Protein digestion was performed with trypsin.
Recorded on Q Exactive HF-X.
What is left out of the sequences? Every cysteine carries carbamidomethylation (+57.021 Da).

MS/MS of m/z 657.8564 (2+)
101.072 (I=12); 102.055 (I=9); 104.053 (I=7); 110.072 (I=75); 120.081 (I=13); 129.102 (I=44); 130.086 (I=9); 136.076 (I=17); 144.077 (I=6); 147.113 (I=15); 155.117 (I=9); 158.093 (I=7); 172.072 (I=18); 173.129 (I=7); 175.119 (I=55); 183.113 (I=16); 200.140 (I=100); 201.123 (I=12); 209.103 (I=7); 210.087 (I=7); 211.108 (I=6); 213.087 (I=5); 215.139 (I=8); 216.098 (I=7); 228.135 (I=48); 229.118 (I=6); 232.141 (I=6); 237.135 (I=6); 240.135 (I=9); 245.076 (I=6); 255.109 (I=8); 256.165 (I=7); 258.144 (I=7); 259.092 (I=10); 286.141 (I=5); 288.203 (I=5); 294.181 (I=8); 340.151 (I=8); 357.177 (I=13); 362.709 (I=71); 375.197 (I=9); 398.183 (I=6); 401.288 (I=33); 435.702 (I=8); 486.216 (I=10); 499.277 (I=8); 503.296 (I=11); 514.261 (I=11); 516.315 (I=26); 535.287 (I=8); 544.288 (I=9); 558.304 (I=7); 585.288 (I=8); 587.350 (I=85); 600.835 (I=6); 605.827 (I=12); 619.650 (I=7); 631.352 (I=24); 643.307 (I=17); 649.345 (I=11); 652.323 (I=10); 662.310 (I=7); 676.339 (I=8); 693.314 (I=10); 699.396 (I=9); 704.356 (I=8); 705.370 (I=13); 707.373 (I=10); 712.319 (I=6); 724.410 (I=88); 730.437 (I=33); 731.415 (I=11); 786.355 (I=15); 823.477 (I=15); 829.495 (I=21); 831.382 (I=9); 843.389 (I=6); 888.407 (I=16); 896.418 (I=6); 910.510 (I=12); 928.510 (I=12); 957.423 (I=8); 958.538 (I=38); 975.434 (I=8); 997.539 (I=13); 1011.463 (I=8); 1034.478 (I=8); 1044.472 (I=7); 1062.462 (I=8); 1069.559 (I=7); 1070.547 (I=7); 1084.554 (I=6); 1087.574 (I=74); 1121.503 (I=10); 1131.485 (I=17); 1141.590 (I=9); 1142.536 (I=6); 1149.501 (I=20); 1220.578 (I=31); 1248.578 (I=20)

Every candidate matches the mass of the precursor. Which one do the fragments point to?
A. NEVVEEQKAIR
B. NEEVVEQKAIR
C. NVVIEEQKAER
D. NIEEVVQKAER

Option D: NIEEVVQKAER.

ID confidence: confident
Fragment assignments:
175.119	y1
375.197	y3
503.296	y4
631.352	y5
829.495	y7
958.538	y8
1087.574	y9
544.288	y9^2+
600.835	y10^2+
228.135	b2
357.177	b3
486.216	b4
585.288	b5
158.093	y1-17
1069.559	y9-18
1070.547	y9-17
535.287	y9-18^2+
211.108	b2-17
340.151	b3-17
200.140	a2
649.345	p-17^2+
101.072	immonium Q
102.055	immonium E